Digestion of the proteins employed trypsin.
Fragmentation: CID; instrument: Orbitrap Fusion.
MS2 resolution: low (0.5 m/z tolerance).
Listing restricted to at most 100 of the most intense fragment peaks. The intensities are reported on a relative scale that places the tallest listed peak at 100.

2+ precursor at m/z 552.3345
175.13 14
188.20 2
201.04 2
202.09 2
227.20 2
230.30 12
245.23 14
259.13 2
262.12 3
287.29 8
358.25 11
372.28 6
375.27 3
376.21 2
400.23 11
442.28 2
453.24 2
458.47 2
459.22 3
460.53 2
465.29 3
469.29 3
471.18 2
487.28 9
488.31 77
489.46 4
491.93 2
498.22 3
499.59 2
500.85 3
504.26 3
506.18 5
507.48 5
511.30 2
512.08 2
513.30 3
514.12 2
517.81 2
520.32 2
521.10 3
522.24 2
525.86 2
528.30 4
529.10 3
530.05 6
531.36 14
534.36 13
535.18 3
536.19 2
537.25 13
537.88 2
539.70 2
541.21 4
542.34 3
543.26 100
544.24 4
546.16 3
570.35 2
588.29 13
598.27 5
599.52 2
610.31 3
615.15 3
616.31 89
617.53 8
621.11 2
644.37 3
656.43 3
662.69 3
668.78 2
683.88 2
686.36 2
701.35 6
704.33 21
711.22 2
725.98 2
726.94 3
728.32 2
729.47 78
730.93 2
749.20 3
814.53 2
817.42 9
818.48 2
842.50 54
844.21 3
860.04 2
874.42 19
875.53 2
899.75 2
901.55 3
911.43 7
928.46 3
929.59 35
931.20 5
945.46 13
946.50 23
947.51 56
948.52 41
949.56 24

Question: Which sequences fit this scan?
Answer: [TMT6plex]-GLSEILSR
Confidence: secure, 99%
Alternative assignments: none

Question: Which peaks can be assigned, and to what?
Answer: parent-H2O++ (543.26) | b4 (616.31) | b5 (729.47) | y4 (488.31) | b6 (842.50) | b7 (929.59) | y6 (704.33) | y1 (175.13) | a4 (588.29) | b2 (400.23) | y3-NH3 (358.25) | b3 (487.28) | y7 (817.42) | b1 (287.29) | b7-H2O (911.43) | a2 (372.28) | b4-H2O (598.27) | y4 M+1 (489.46) | a3 (459.22) | y3 (375.27) | b3-H2O (469.29) | y2 (262.12) | a7 (901.55) | a6 (814.53) | y6-H2O (686.36) | y7 M+1 (818.48)

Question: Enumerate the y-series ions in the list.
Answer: y1, y2, y3, y4, y6 and y7.